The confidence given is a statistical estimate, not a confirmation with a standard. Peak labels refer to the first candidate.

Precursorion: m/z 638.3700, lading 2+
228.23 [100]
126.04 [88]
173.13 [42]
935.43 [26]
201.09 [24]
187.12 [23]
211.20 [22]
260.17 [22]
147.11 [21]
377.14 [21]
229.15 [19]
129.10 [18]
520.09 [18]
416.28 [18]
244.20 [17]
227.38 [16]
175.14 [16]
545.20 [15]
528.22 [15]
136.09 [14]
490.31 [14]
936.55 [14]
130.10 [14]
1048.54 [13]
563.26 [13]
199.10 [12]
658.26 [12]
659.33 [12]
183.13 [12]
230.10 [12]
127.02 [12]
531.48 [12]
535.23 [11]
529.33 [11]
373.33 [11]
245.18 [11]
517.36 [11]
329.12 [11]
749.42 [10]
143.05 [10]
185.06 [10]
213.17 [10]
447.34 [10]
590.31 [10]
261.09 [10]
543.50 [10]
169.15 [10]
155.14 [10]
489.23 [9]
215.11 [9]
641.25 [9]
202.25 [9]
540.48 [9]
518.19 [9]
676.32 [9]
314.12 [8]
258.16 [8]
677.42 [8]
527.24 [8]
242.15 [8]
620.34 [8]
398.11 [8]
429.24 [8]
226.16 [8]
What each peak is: 129.10 y1-H2O, 147.11 y1, 228.23 b2, 242.15 y2-H2O, 260.17 y2, 373.33 y3, 527.24 b5, 641.25 b6, 749.42 y6, 935.43 y8, 936.55 y8 13C, 1048.54 y9
Putative IDs:
#1 GK(ac)ISVNDFIIK: 55%
#2 (ac)-GKISVNDFIIK: 45%
Too few site-determining ions to place the modification firmly.
Protein's organism: Mus musculus; Measured neutral mass: 1274.725 Da

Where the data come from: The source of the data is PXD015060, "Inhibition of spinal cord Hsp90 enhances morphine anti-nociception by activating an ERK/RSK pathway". Species of origin: Mus musculus. Sample conditions: material: spinal cord lysate; extract: SDS-PAGE gel slice, in-gel trypsin digest. These spectra were measured on Orbitrap Fusion Lumos. Low-resolution MS/MS; allow 0.5 m/z on fragment masses.